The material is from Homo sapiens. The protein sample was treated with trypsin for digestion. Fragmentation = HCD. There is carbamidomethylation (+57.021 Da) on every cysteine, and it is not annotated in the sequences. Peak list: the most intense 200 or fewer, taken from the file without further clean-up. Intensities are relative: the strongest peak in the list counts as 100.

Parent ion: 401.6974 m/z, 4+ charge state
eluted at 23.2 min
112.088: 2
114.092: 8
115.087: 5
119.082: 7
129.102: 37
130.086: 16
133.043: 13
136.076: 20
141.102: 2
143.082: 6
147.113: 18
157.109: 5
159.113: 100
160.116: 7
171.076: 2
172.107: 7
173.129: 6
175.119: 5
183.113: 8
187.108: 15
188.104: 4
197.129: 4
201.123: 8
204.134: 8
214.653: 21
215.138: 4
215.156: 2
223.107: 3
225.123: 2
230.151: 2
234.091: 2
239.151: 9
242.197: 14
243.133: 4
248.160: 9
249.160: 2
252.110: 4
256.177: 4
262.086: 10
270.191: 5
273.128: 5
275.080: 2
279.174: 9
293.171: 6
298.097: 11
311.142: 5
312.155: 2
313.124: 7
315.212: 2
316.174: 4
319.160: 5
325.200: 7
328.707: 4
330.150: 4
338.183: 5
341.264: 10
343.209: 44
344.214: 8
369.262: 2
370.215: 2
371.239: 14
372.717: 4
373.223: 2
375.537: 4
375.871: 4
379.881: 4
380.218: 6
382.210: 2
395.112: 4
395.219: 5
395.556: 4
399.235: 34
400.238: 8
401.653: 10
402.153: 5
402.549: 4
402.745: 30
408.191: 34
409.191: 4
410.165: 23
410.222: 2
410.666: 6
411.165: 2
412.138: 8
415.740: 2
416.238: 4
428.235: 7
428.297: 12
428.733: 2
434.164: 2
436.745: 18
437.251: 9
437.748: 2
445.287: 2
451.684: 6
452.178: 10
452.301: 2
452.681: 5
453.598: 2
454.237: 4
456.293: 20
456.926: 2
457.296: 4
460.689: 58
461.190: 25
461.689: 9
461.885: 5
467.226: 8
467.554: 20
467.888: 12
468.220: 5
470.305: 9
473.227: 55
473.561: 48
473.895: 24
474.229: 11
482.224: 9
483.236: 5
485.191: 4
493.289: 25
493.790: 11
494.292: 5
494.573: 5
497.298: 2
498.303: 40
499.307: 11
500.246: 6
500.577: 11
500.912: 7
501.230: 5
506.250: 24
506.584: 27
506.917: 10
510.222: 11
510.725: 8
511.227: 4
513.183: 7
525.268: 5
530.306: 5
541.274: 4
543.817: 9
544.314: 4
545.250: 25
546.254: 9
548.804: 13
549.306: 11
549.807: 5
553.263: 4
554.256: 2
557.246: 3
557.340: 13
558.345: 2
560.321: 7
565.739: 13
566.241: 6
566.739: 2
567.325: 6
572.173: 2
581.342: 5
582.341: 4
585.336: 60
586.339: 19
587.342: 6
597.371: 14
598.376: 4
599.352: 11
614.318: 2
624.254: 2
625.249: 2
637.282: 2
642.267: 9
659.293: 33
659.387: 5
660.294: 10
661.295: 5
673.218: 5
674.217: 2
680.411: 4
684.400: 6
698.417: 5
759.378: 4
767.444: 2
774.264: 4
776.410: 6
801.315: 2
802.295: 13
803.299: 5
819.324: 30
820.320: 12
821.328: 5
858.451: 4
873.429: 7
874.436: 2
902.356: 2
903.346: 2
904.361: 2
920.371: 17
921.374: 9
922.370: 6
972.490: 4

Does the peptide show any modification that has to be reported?
No modifications to list.

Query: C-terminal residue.
Lysine, symbol K.

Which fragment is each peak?
ion	m/z
imm R-17	112.088
y1-18	129.102
y1-17	130.086
imm C(cam)	133.043
y1	147.113
a2	159.113
a2 M+1	160.116
b3^2	172.107
VT-28 internal	173.129
VT-18 internal	183.113
b2	187.108
VT internal	201.123
IE-28 internal	215.138
IE-18 internal	225.123
y2-18	230.151
TC-28 internal	234.091
RI-28 internal	242.197
IE internal	243.133
y2	248.160
NH internal	252.110
VR internal	256.177
TC internal	262.086
RI internal	270.191
y4^2	273.128
CN internal	275.080
b5^2	293.171
HC internal	298.097
a3	315.212
b3-18	325.200
y5^2	330.150
b3	343.209
b3 M+1	344.214
VRI internal	369.262
RIE internal	399.235
RIE internal M+1	400.238
y3	408.191
y3 M+1	409.191
y6^2	410.165
y6^2 M+1	410.666
y6^2 M+2	411.165
CNH internal	412.138
a4	428.297
y7-18^2	451.684
y7-17^2	452.178
y7-17^2 M+1	452.681
b4	456.293
b4 M+1	457.296
y7^2	460.689
y7^2 M+1	461.190
y7^2 M+2	461.689
y11^3	473.227
y11^3 M+1	473.561
y11^3 M+2	473.895
y11^3 M+3	474.229
VRIE internal	498.303
VRIE internal M+1	499.307
y12^3	506.250
y12^3 M+1	506.584
y12^3 M+2	506.917
y8^2	510.222
y8^2 M+1	510.725
y8^2 M+2	511.227
y4	545.250
y4 M+1	546.254
a5	557.340
a5 M+1	558.345
y9-18^2	565.739
y9-18^2 M+1	566.241
y9-18^2 M+2	566.739
b5-18	567.325
CNHC internal	572.173
b5	585.336
b5 M+1	586.339
b5 M+2	587.342
y5-17	642.267
y5	659.293
y5 M+1	660.294
y5 M+2	661.295
b6	684.400
b7-18	767.444
y6-18	801.315
y6-17	802.295
y6-17 M+1	803.299
y6	819.324
y6 M+1	820.320
y6 M+2	821.328
y7-18	902.356
y7-17	903.346
y7	920.371
y7 M+1	921.374
y7 M+2	922.370

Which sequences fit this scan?
SVRIEVTCNHCTK
Match probability: 99%

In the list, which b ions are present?
b2, b3, b4, b5 and b6.